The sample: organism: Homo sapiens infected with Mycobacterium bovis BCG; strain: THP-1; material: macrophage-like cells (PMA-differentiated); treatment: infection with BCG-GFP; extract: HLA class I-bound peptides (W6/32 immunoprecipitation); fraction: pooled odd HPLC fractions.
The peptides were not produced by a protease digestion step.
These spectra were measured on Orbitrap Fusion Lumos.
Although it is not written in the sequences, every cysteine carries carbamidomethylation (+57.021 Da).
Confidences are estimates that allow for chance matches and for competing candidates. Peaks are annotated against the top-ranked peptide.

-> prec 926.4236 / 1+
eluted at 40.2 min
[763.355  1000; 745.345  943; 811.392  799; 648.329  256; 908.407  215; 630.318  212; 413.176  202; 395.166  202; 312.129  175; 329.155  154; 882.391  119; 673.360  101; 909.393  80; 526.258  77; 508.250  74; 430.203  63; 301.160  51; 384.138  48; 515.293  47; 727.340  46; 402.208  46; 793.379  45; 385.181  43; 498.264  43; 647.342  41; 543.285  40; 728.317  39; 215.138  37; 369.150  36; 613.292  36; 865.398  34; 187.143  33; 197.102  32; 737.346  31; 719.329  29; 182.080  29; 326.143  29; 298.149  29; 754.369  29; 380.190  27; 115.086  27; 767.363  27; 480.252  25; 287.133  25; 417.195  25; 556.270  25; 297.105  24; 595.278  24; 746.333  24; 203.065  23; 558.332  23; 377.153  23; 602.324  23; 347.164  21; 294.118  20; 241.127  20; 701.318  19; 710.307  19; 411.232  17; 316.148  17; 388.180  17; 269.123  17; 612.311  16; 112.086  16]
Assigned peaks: y1 182.080 | y2 297.105 | y3 384.138 | y6 754.369 | y7 811.392 | b3 329.155 | b4 430.203 | b5 543.285 | b6 630.318 | b7 745.345 | y6-NH3 737.346 | y7-H2O 793.379 | b4-NH3 413.176 | b5-NH3 526.258 | b6-H2O 612.311 | b6-NH3 613.292 | b7-H2O 727.340 | b7-NH3 728.317 | a3 301.160 | a4 402.208 | a5 515.293 | a6 602.324 | prec-H2O 908.407 | prec-NH3 909.393 | int(TL-CO) 187.143 | int(SD) 203.065 | int(TL) 215.138 | int(LSD) 316.148 | int(TLSD) 417.195 | imm(R-NH3) 112.086
What it could be:
1. DGRTLSDY, 99%
PTMs: none; Molecular formula: C38H59N11O16; Calculated monoisotopic mass: 925.4141 Da; Precursor error: +2.4 ppm; Bonds covered: 7 of 7; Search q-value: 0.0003; Observed mass: 925.416 Da; Order not fixed by the main ion series: none